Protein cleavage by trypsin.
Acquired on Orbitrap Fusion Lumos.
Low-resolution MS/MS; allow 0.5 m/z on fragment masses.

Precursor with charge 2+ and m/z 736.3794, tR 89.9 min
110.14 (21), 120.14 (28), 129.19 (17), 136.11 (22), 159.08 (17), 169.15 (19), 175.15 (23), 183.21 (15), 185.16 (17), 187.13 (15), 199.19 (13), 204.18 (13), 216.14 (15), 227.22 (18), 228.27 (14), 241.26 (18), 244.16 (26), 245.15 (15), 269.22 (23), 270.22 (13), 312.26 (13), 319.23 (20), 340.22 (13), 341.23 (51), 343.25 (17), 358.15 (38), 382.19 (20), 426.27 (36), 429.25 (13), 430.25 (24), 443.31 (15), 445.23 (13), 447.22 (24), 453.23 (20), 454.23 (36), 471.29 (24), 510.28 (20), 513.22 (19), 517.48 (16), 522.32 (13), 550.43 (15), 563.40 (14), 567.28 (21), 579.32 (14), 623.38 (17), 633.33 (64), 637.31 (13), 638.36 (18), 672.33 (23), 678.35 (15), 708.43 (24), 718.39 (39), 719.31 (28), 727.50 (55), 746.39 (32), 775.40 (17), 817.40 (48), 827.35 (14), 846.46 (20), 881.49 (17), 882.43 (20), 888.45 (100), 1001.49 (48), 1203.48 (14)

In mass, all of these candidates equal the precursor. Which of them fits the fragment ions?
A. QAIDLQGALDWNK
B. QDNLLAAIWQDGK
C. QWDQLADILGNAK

Pick B, QDNLLAAIWQDGK.

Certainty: 99%
Annotated peaks: 129.19 [y1-H2O]; 159.08 [imm. W]; 187.13 [y2-NH3]; 204.18 [y2]; 216.14 [a2]; 244.16 [b2]; 319.23 [y3]; 340.22 [b3-H2O]; 358.15 [b3]; 429.25 [y4-H2O]; 430.25 [y4-NH3]; 443.31 [a4]; 447.22 [y4]; 453.23 [b4-H2O]; 454.23 [b4-NH3]; 471.29 [b4]; 567.28 [b5-NH3]; 633.33 [y5]; 637.31 [b6-H2O]; 638.36 [b6-NH3]; 672.33 [y12(2+)]; 708.43 [b7-H2O]; 727.50 [precursor-H2O(2+)]; 746.39 [y6]; 817.40 [y7]; 888.45 [y8]; 1001.49 [y9]